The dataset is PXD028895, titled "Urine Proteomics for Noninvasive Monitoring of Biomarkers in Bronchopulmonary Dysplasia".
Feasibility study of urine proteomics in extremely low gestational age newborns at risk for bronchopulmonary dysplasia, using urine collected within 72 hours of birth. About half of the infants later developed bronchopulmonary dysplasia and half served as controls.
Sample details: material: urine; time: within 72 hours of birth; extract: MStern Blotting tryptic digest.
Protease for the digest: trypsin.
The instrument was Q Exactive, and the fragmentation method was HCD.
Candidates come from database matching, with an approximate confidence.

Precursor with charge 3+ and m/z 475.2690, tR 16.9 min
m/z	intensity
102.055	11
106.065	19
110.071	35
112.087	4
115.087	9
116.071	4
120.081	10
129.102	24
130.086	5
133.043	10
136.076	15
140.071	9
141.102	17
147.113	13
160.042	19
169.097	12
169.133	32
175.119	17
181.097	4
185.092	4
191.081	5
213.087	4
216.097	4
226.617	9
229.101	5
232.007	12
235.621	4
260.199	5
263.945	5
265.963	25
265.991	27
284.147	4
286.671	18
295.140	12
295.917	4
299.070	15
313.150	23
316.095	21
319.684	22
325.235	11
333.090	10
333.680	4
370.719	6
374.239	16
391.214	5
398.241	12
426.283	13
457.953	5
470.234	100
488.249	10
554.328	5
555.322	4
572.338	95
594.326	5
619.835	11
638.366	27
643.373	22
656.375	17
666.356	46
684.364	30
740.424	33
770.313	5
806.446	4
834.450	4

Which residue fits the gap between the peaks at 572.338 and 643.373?
The residue mass of alanine (A) is 71.037, which matches the gap of 71.035.

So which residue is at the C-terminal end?
K (lysine).

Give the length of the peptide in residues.
The peptide is 13 residues long.

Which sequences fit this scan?
ETTRPVPAPTNLK (almost certain)

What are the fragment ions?
| m/z | ion |
|---|---|
| 102.055 | a1 |
| 112.087 | imm R-NH3 |
| 129.102 | y1-H2O |
| 130.086 | y1-NH3 |
| 141.102 | int PA-CO |
| 147.113 | y1 |
| 169.097 | int PA |
| 213.087 | b2-H2O |
| 216.097 | int TN |
| 235.621 | b4-H2O²⁺ |
| 260.199 | y2 |
| 284.147 | b5-H2O²⁺ |
| 286.671 | y5²⁺ |
| 295.140 | int PTN-H2O |
| 313.150 | int PTN |
| 333.680 | b6-H2O²⁺ |
| 370.719 | y7²⁺ |
| 374.239 | y3 |
| 391.214 | b7²⁺ |
| 470.234 | b4-H2O |
| 488.249 | b4 |
| 554.328 | y5-H2O |
| 555.322 | y5-NH3 |
| 572.338 | y5 |
| 594.326 | int PAPTNL |
| 643.373 | y6 |
| 656.375 | a6 |
| 666.356 | b6-H2O |
| 684.364 | b6 |
| 740.424 | y7 |
| 834.450 | b8-H2O |